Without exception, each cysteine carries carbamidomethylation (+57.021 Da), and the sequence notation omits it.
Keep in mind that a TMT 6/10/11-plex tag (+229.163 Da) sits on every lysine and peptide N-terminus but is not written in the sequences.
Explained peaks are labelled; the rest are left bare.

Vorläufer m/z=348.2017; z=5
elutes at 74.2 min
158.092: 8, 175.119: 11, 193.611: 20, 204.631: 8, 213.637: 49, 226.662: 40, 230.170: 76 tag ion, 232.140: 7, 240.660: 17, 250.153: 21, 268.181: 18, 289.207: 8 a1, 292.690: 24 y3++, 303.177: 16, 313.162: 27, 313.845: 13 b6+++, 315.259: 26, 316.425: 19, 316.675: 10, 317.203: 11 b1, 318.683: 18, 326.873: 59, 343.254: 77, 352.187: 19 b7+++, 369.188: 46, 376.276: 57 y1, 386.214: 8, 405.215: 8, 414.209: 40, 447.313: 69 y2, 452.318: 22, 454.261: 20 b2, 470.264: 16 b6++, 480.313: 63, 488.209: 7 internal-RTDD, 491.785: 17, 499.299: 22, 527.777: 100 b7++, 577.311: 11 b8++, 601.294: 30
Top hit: SHIRTDDVHAK
Match probability: 99%
Modifications: only the fixed ones
Elemental formula: C69[13C]8H127N21[15N]2O22
Calculated monoisotopic mass: 1735.9735 Da
Mass error: -0.8 ppm
Matched intensity: 38%
Bonds covered: 7 of 10
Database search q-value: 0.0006
Species: Homo sapiens
Precursor neutral mass: 1735.972 Da
Order taken from the database: I3-D6

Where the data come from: Source species: Homo sapiens. Conditions of this sample: material: lung tissue; clinical group: never-smoker lung adenocarcinoma without EGFR or ALK alteration; extract: tryptic peptides, high-pH reversed-phase fraction, global proteome; fraction: 11. Proteins were cut into peptides with trypsin. The spectra come from Q Exactive, and fragmentation was by HCD.